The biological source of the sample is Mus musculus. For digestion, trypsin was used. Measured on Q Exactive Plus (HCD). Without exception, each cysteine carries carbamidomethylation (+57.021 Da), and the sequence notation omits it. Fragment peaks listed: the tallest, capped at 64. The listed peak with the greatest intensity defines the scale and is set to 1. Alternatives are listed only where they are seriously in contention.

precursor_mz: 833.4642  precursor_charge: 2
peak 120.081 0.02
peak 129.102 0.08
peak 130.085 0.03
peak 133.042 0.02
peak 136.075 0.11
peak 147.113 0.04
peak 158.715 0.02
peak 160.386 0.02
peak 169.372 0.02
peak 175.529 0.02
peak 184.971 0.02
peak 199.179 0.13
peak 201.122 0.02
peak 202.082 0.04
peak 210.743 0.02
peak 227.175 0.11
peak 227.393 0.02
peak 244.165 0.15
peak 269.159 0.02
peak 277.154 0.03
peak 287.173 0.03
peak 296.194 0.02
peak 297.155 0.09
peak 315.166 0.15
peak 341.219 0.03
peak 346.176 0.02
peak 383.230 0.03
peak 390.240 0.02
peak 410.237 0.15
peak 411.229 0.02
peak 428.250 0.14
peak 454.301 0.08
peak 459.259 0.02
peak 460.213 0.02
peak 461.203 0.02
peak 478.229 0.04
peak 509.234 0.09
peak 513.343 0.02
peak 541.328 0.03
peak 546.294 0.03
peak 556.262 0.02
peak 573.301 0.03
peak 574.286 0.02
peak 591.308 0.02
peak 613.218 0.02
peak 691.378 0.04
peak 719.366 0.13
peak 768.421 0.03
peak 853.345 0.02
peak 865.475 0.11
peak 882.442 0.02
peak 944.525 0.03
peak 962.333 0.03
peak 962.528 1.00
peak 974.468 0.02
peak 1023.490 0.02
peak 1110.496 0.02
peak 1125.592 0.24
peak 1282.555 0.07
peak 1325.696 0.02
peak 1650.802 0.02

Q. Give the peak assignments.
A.
mz,ion
147.113,y1 +K
244.165,y2 +P
454.301,y4 +PI
768.421,y7 +GQE
865.475,y8 +P
962.528,y9 +P
1125.592,y10 +Y
1325.696,y12 +SL
227.175,b2 +LI
341.219,b3 +N
428.250,b4 +S
541.328,b5 +L
129.102,y1-H2O
130.085,y1-NH3
944.525,y9-H2O
410.237,b4-H2O
199.179,a2
201.122,SL internal
202.082,NS internal
277.154,LY internal
297.155,INS-H2O internal
315.166,INS internal
478.229,NSLY internal
509.234,PPGQE internal
136.075,imm. Y

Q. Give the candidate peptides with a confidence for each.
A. LINSLYPPGQEPIPK
Certainty: secure
Runners-up: n/a

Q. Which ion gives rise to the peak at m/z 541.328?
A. m/z 541.328 is b5: the first 5 residues (LINSL), charge 1+.

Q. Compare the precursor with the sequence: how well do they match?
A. Error in ppm: +0.1 (calculated m/z 833.4642).